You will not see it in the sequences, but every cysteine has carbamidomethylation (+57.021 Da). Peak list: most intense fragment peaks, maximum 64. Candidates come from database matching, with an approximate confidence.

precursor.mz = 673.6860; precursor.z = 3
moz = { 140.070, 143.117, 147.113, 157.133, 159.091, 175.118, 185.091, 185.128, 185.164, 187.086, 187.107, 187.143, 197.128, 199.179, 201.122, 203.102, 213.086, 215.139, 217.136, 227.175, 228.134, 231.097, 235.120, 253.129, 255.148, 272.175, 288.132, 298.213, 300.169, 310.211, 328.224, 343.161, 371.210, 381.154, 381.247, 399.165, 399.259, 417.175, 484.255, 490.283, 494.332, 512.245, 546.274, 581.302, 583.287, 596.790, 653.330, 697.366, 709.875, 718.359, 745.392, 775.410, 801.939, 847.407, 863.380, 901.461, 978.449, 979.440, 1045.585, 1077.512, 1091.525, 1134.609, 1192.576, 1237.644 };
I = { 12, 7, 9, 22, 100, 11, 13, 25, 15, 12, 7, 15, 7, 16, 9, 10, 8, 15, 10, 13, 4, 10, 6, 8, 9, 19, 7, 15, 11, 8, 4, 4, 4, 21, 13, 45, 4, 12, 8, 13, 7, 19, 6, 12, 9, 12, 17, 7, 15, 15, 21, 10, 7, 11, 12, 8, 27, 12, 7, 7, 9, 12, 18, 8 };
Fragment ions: 253.129 y(2) | 581.302 y(5) | 718.359 y(6) | 847.407 y(7) | 978.449 y(8) | 1091.525 y(9) | 1192.576 y(10) | 596.790 y(10)^2+ | 653.330 y(11)^2+ | 709.875 y(12)^2+ | 745.392 y(13)^2+ | 801.939 y(14)^2+ | 231.097 b(2) | 417.175 b(3) | 235.120 y(2)-18 | 213.086 b(2)-18 | 399.165 b(3)-18 | 512.245 b(4)-18 | 583.287 b(5)-18 | 203.102 a(2) | 157.133 LA-28 internal | 185.128 LA internal | 187.143 LT-28 internal | 197.128 LT-18 internal | 199.179 LL-28 internal | 215.139 LT internal | 227.175 LL internal | 228.134 LN internal | 272.175 WL-28 internal | 288.132 TW internal | 298.213 LAL internal | 300.169 WL internal | 310.211 LLT-18 internal | 328.224 LLT internal | 399.259 ALLT internal | 159.091 imm(W)
First choice: ETWLALLTIMEHTLNHP
Est. probability: 0.99
Mods: none | Chemical formula: C92H143N23O26S | Monoisotopic mass: 2018.0295 Da | Mass error: +3.3 ppm | Matched intensity: 68% | From protein: Carboxypeptidase A1 (CPA1, P15085) | Residues: 402-418 | Protein's organism: Homo sapiens | Precursor neutral mass: 2018.036 Da | Specificity: one end was not made by the enzyme

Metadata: Digestion was done with trypsin.